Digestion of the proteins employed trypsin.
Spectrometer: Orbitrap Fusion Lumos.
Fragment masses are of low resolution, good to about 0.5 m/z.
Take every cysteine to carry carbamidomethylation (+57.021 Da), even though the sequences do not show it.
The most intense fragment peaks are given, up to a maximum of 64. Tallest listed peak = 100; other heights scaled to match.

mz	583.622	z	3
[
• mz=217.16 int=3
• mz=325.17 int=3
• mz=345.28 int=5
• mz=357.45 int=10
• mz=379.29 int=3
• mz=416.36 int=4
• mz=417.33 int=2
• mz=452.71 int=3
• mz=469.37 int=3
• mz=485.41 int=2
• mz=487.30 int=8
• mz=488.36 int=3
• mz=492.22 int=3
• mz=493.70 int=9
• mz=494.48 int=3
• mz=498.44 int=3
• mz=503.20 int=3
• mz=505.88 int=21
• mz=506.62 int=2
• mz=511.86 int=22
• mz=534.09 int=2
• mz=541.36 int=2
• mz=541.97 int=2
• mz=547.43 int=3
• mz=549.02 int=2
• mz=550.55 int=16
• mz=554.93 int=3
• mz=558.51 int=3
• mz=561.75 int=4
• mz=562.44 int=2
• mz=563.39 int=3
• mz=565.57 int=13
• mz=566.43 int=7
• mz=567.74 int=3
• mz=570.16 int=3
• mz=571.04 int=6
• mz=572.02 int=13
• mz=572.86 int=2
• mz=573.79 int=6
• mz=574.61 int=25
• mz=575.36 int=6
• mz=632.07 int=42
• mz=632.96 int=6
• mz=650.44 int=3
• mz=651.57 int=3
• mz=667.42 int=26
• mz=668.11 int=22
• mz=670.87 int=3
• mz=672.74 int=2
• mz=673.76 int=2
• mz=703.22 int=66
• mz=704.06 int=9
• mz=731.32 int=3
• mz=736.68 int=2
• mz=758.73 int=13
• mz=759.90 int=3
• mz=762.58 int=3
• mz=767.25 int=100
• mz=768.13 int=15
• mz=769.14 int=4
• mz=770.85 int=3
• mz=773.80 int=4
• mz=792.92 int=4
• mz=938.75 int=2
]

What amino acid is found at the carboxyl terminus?
The residue is arginine (R).

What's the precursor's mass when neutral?
1747.844 Da, found by subtracting 1.00728 from the m/z and multiplying the difference by 3.

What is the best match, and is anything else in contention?
SEQAAYLNWAVHGFR (confident)

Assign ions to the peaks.
y3 (379.29); y8^2 (493.70); y9^2 (550.55); y10^2 (632.07); y11^2 (667.42); y12^2 (703.22); y13^2 (767.25); y13^3 (511.86); b2 (217.16); b3 (345.28); b4 (416.36); b5 (487.30); b6 (650.44); b5 M+1 (488.36)

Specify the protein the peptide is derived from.
5-methyltetrahydropteroyltriglutamate--homocysteine S-methyltransferase (SELMODRAFT_171028, D8RFL9), residues 619 to 633; number of other genes with the same peptide: 1.

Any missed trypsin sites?
Zero.

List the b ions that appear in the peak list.
b2, b3, b4, b5 and b6.

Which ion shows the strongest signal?
At m/z 767.25: y13^2, corresponding to the last 13 residues (QAAYLNWAVHGFR), charge 2+.